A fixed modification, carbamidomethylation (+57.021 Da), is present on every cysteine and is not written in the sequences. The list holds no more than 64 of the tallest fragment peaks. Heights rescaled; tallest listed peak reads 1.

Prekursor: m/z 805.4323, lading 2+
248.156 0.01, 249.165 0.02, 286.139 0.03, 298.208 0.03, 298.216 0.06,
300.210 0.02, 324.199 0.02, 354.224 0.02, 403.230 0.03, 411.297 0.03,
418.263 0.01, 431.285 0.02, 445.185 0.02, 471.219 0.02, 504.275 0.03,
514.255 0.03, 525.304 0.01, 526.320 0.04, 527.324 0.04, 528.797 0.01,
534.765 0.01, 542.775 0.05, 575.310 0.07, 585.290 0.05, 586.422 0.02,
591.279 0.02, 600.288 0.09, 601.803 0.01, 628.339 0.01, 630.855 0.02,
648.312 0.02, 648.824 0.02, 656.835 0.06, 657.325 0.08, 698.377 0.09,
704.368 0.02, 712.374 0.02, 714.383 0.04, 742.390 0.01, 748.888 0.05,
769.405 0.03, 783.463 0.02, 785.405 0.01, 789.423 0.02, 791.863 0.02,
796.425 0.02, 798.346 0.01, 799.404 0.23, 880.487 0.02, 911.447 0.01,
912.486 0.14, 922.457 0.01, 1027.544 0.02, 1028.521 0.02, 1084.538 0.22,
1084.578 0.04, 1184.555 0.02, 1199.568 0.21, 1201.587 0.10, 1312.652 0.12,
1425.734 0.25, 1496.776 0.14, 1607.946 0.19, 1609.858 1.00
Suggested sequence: IALIDGDISHATLDR 99%
Modifications: none
Chemical formula: C69H116N20O24
Error: +1.8 ppm
Bonds covered: 12 of 14
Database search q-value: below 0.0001
Source protein: Flagellar assembly protein FliX (fliX, O32348)
Organism: Caulobacter vibrioides
Observed mass: 1608.850 Da
Order not fixed by the main ion series: L13-R15
Ion assignments: 403.23 [y(3)] | 504.28 [y(4)] | 575.31 [y(5)] | 712.37 [y(6)] | 799.40 [y(7)] | 912.49 [y(8)] | 514.26 [y(9)++] | 1084.54 [y(10)] | 542.78 [y(10)++] | 1199.57 [y(11)] | 600.29 [y(11)++] | 1312.65 [y(12)] | 656.84 [y(12)++] | 1425.73 [y(13)] | 1496.78 [y(14)] | 748.89 [y(14)++] | 298.22 [b(3)] | 411.30 [b(4)] | 526.32 [b(5)] | 698.38 [b(7)] | 591.28 [y(11)-H2O++] | 648.31 [y(12)-NH3++] | 704.37 [y(13)-H2O++] | 880.49 [b(9)-H2O] | 796.43 [prec-H2O++] | 1609.86 [prec] | 286.14 [internal IDG]

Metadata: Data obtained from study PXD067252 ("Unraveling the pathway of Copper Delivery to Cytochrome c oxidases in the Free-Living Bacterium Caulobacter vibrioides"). organism=Caulobacter vibrioides NA1000. Sample conditions: strain: NA1000; material: whole cells. Digestion protease: trypsin. MS instrument: timsTOF Pro.